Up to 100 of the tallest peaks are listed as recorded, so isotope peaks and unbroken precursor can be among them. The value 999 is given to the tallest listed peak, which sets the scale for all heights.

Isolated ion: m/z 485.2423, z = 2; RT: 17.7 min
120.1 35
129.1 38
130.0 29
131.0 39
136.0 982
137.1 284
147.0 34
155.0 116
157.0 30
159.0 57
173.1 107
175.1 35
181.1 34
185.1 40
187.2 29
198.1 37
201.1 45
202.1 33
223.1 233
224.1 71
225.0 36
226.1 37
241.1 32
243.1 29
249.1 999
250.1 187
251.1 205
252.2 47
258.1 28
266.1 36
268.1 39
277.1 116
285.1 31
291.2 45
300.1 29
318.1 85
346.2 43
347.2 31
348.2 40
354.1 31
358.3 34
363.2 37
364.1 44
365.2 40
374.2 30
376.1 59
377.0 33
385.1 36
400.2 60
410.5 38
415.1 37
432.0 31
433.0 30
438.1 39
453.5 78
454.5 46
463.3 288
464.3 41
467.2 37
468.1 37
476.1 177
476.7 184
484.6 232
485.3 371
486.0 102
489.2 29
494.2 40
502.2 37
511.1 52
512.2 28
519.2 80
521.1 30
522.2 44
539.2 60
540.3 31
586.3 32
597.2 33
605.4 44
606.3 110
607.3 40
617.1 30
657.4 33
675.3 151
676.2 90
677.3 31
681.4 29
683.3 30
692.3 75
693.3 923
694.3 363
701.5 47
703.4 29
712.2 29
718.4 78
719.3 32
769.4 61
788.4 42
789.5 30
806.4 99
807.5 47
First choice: YISSSNYK[Label:13C(6)15N(2)]
Match probability: 0.99
Theoretical neutral mass: 968.4695 Da
Precursor error: +0.6 ppm
Intensity explained: 39%
Bonds covered: 6 of 7
Neutral mass: 968.470 Da
Peak identities:
ion	m/z
y1	155.0
a2	249.1
y4-H2O++	251.1
b2	277.1
y2-H2O	300.1
y2	318.1
b3-H2O	346.2
b3	364.1
y3-NH3	415.1
p-H2O++	476.1
y4	519.2
y5	606.3
y5 isotope	607.3
y6-H2O	675.3
y6	693.3
y6 isotope	694.3
y7	806.4
y7 isotope	807.5

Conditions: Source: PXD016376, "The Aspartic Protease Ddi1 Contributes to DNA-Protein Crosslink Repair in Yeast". Organism of origin: Saccharomyces cerevisiae. Chromatin pellets in 8 M urea, reduced/alkylated, Benzonase plus LysC then trypsin digestion, C18 desalting; 50 cm C18 nano-LC (nLC1000) on Orbitrap Fusion, HCD/EThcD fragmentation, ion-trap MS/MS, SILAC quantification. Sample details: material: chromatin fraction. The proteins had been digested by trypsin. Acquired on Orbitrap Fusion with HCD. MS2 resolution: low (0.5 m/z tolerance).